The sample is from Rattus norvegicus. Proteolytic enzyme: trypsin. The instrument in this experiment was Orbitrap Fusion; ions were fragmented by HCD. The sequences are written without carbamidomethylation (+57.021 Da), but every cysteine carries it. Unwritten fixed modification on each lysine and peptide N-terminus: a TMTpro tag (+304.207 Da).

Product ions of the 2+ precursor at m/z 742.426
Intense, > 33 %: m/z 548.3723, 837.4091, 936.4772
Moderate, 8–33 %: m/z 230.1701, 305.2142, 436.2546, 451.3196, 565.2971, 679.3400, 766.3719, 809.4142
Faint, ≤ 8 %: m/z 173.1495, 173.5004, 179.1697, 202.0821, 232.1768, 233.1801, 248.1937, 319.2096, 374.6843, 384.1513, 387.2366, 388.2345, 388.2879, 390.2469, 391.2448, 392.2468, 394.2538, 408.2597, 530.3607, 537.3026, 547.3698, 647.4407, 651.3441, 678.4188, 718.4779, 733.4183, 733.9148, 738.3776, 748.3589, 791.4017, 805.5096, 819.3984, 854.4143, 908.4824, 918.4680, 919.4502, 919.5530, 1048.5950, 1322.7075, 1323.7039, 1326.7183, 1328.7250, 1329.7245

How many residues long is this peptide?
Its length is 8 residues.

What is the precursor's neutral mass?
1482.837 Da, found by subtracting 1.00728 from the m/z and multiplying the difference by 2.

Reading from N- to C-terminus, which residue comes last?
The residue is lysine (K).

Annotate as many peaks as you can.
451.3196 [y1] | 548.3723 [y2] | 647.4407 [y3] | 718.4779 [y4] | 805.5096 [y5] | 919.5530 [y6] | 1048.5950 [y7] | 436.2546 [b1] | 565.2971 [b2] | 679.3400 [b3] | 766.3719 [b4] | 837.4091 [b5] | 936.4772 [b6] | 530.3607 [y2-H2O] | 394.2538 [y5-H2O++] | 748.3589 [b4-H2O] | 819.3984 [b5-H2O] | 918.4680 [b6-H2O] | 919.4502 [b6-NH3] | 408.2597 [a1] | 537.3026 [a2] | 651.3441 [a3] | 738.3776 [a4] | 809.4142 [a5] | 908.4824 [a6] | 733.4183 [parent-H2O++] | 733.9148 [parent-NH3++] | 202.0821 [int. NS] | 305.2142 [tag ion]

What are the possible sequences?
MENSAVPK (confident)